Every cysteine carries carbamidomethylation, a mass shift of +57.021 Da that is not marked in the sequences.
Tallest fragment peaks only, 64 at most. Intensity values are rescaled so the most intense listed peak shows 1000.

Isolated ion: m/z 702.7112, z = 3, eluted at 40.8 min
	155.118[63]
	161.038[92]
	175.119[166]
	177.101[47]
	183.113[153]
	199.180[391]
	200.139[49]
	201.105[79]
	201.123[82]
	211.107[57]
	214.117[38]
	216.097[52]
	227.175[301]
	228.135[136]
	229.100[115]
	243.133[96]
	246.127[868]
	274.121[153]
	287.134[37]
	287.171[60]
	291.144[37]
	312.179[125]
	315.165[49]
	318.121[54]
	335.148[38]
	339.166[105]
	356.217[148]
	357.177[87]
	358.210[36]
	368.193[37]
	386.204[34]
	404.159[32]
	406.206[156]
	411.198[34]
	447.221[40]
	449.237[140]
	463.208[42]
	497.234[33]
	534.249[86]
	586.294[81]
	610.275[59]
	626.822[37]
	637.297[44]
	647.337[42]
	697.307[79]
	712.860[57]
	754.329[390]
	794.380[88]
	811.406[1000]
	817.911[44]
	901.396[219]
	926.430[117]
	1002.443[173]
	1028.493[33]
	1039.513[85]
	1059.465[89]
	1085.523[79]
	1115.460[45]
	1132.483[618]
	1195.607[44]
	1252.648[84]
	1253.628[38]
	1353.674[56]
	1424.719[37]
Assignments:
y1 175.12
y2 312.18
y3 449.24
y4 586.29
y6 811.41
y6^2 406.21
y7 926.43
y8 1039.51
y10 1195.61
y11^2 626.82
y12 1353.67
y13 1424.72
y13^2 712.86
b2 227.18
b3 356.22
y6-NH3 794.38
y15-NH3^2 817.91
a2 199.18
int. GGV 214.12
int. TGG 216.10
int. ATGG 287.13
int. TGGV 315.17
int. EVQ-H2O 339.17
int. EVQ 357.18
int. PQHHH 637.30
Best hit: LLEVQVATGGVIDPQHHHR
P(correct): 0.99
Close rivals: none found
PTMs: none; Precursor error: -0.6 ppm; Explained intensity: 44%; Cleavages seen: 13 of 18; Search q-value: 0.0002; From protein: Epiplakin (EPPK1, P58107); Observed mass: 2105.112 Da; Residues the ladder does not order: V4-V6, G10-V11, P14-Q15

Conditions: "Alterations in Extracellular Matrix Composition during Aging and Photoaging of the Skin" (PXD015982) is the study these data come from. Sample: Homo sapiens. Sample conditions: material: skin, forearm (sun-exposed). Proteins were subjected to digestion with trypsin. MS used: LTQ Orbitrap Velos.